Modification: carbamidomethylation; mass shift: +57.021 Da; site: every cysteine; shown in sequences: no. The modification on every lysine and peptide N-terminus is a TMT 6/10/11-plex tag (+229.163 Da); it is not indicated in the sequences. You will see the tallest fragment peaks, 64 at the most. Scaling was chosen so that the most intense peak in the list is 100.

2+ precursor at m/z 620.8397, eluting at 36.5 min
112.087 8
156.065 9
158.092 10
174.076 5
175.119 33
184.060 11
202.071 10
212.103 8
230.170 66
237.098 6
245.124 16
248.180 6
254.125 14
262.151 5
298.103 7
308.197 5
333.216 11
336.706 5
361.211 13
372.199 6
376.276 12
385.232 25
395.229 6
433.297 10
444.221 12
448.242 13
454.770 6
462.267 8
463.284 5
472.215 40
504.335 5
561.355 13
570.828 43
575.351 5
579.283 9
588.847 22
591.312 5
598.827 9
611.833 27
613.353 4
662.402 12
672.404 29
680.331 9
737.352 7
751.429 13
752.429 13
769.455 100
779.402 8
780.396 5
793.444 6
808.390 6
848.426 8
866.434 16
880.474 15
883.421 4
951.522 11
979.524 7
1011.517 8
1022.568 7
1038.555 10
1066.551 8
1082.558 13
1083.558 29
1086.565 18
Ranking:
1) MSMTGAGK (confidence 90%)
Monoisotopic mass: 1239.6721 Da | Error: -5.8 ppm | Intensity explained: 27% | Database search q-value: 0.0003 | Order taken from the database: none
Peak labels:
112.087 8 n/a
156.065 9 n/a
158.092 10 n/a
174.076 5 n/a
175.119 33 n/a
184.060 11 n/a
202.071 10 n/a
212.103 8 n/a
230.170 66 tag ion
237.098 6 n/a
245.124 16 n/a
248.180 6 n/a
254.125 14 n/a
262.151 5 n/a
298.103 7 n/a
308.197 5 n/a
333.216 11 a1
336.706 5 n/a
361.211 13 b1
372.199 6 n/a
376.276 12 y1
385.232 25 n/a
395.229 6 n/a
433.297 10 y2
444.221 12 n/a
448.242 13 b2
454.770 6 n/a
462.267 8 n/a
463.284 5 n/a
472.215 40 n/a
504.335 5 y3
561.355 13 y4
570.828 43 n/a
575.351 5 n/a
579.283 9 b3
588.847 22 n/a
591.312 5 n/a
598.827 9 n/a
611.833 27 precursor-H2O²⁺
613.353 4 n/a
662.402 12 y5
672.404 29 n/a
680.331 9 b4
737.352 7 b5
751.429 13 n/a
752.429 13 n/a
769.455 100 n/a
779.402 8 n/a
780.396 5 a6
793.444 6 y6
808.390 6 b6
848.426 8 n/a
866.434 16 n/a
880.474 15 y7
883.421 4 n/a
951.522 11 n/a
979.524 7 n/a
1011.517 8 n/a
1022.568 7 n/a
1038.555 10 n/a
1066.551 8 n/a
1082.558 13 n/a
1083.558 29 n/a
1086.565 18 n/a

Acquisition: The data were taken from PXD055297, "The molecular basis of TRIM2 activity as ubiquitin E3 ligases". Species in the dataset: Homo sapiens and Mus musculus. Recorded for this sample: method: TMT isobaric labelling, high pH reversed-phase fractionation, nanoLC-MS/MS DDA; fraction: fraction 3. enzyme=trypsin. Fragmentation was carried out by HCD.